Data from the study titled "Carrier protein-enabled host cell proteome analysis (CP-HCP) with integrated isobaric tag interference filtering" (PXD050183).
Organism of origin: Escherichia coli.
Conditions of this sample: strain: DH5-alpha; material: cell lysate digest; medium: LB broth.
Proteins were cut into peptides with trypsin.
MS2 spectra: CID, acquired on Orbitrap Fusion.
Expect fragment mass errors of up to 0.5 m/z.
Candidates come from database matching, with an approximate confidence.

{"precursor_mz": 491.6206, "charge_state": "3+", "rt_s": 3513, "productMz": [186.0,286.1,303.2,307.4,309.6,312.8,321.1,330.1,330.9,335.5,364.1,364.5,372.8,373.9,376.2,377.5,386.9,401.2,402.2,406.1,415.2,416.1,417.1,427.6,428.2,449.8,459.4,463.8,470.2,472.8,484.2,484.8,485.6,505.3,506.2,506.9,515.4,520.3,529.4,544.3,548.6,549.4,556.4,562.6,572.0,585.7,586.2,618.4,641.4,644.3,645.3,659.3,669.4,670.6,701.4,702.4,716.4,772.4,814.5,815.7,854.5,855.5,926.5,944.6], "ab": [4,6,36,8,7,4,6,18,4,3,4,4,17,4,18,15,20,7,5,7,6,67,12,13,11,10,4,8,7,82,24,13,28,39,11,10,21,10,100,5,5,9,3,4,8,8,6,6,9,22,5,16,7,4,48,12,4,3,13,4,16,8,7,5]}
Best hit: K(+229.16)WDLGDIIGAR
Conf.: uncertain, 60%
Also possible: (+229.16)-KWDLGDIIGAR - outside chance, 35%
Localization is not certain.
Protein match: Lysine--tRNA ligase, heat inducible (lysU, P0A8N6)
Measured neutral mass: 1471.840 Da
Annotation under the best match:
* 286.1 = y3-NH3
* 303.2 = y3
* 330.1 = b3^2
* 386.9 = b4^2
* 415.2 = b5^2
* 416.1 = y4
* 417.1 = y4 iso1
* 463.8 = b6-H2O^2
* 472.8 = b6^2
* 485.6 = p-H2O^3
* 520.3 = b7-H2O^2
* 529.4 = y5 or b7^2
* 544.3 = b2
* 549.4 = y10-H2O^2
* 585.7 = b8^2
* 644.3 = y6
* 645.3 = y6 iso1
* 659.3 = b3
* 701.4 = y7
* 702.4 = y7 iso1
* 772.4 = b4
* 814.5 = y8
* 926.5 = b6-H2O
* 944.6 = b6